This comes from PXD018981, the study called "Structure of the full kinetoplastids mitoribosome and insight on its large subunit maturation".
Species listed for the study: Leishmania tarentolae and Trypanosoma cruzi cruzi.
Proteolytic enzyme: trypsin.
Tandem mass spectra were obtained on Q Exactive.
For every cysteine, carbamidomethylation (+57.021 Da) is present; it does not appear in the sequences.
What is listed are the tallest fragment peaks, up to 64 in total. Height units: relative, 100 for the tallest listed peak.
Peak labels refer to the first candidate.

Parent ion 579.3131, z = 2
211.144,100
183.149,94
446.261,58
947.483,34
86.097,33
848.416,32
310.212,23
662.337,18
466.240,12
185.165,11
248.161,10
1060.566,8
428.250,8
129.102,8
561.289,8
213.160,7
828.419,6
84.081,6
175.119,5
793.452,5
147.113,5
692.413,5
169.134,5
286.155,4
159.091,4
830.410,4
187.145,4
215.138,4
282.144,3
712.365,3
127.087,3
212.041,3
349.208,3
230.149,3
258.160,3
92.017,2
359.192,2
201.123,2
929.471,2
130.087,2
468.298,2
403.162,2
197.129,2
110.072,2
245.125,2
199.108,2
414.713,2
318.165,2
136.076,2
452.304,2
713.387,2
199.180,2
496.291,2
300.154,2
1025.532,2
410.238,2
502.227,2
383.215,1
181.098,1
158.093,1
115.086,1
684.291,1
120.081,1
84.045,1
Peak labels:
| m/z | ion |
|---|---|
| 147.113 | y1+ |
| 248.161 | y2+ |
| 349.208 | y3+ |
| 446.261 | y4+ |
| 561.289 | y5+ |
| 662.337 | y6+ |
| 848.416 | y7+ |
| 947.483 | y8+ |
| 1060.566 | y9+ |
| 211.144 | b2+ |
| 310.212 | b3+ |
| 496.291 | b4+ |
| 712.365 | b6+ |
| 129.102 | y1-H2O+ |
| 130.087 | y1-NH3+ |
| 230.149 | y2-H2O+ |
| 428.250 | y4-H2O+ |
| 830.410 | y7-H2O+ |
| 929.471 | y8-H2O+ |
| 183.149 | a2+ |
| 468.298 | a4+ |
| 181.098 | int(PT-H2O) |
| 185.165 | int(LV-CO) |
| 199.108 | int(PT) |
| 213.160 | int(LV) |
| 258.160 | int(VW-CO) |
| 282.144 | int(PTT-H2O) |
| 286.155 | int(VW) |
| 300.154 | int(PTT) |
| 403.162 | int(WTD) |
| 502.227 | int(VWTD) |
| 84.081 | Imm-K-NH3 |
| 86.097 | Imm-L/I |
| 159.091 | Imm-W |
Best hit: PLVWTDPTTK - very strong, 99%
PTMs: none | Chemical formula: C54H84N12O16 | Monoisotopic mass: 1156.6128 Da | Matched intensity: 85% | Bond coverage: 9 of 9 | Source protein: 50s ribosomal protein L13-like protein (LtaPh_3436000, A0A640KTI1) | Protein positions: 173-182